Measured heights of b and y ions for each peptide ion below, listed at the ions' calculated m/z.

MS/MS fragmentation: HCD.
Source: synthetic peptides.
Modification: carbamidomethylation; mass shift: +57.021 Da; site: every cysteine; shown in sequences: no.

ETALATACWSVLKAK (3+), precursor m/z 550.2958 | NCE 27
147.1128 = 2.3% (y1)
218.1499 = 4.2% (y2)
231.0975 = 3.2% (b2)
302.1347 = 1.6% (b3)
346.2449 = 3.3% (y3)
415.2187 = 0.4% (b4)
416.2580 = 0.8% (y7++)
459.3289 = 4.3% (y4)
496.2733 = 9.1% (y8++)
531.7919 = 15.0% (y9++)
558.3973 = 3.1% (y5)
582.3157 = 46.5% (y10++)
587.3035 = 0.9% (b6)
617.8343 = 100.0% (y11++)
645.4294 = 10.0% (y6)
674.3763 = 27.3% (y12++)
709.8948 = 23.7% (y13++)
760.4187 = 2.7% (y14++)
818.3713 = 0.4% (b8)
831.5087 = 9.1% (y7)
991.5394 = 6.5% (y8)
1062.5764 = 4.7% (y9)
1163.6241 = 2.1% (y10)
1234.6613 = 1.2% (y11)

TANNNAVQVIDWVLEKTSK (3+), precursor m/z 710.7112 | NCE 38
147.1128 = 16.5% (y1)
173.0921 = 62.0% (b2)
234.1448 = 23.2% (y2)
287.1350 = 8.5% (b3)
335.1925 = 51.8% (y3)
353.2107 = 7.2% (y6++)
401.1779 = 42.0% (b4)
402.7449 = 3.1% (y7++)
463.2875 = 68.5% (y4)
495.7846 = 7.7% (y8++)
515.2208 = 6.7% (b5)
553.2980 = 7.8% (y9++)
586.2579 = 22.0% (b6)
592.3301 = 52.7% (y5)
609.8401 = 8.7% (y10++)
659.3743 = 6.0% (y11++)
685.3264 = 11.1% (b7)
705.4141 = 100.0% (y6)
723.4036 = 8.2% (y12++)
772.9377 = 5.4% (y13++)
804.4825 = 52.2% (y7)
808.4564 = 4.1% (y14++)
813.3849 = 9.3% (b8)
912.4534 = 5.4% (b9)
990.5618 = 41.2% (y8)
1105.5887 = 56.9% (y9)
1218.6729 = 39.3% (y10)
1317.7413 = 21.0% (y11)
1445.7998 = 11.7% (y12)
1544.8683 = 4.9% (y13)

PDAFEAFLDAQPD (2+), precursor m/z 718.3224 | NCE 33
134.0448 = 2.7% (y1)
213.0870 = 3.5% (b2)
231.0975 = 100.0% (y2)
284.1241 = 8.4% (b3)
359.1561 = 0.8% (y3)
431.1925 = 5.4% (b4)
560.2351 = 8.7% (b5)
631.2722 = 14.5% (b6)
778.3406 = 10.0% (b7)
891.4247 = 3.1% (b8)
1006.4517 = 7.0% (b9)
1077.4888 = 2.1% (b10)
1205.5474 = 0.8% (b11)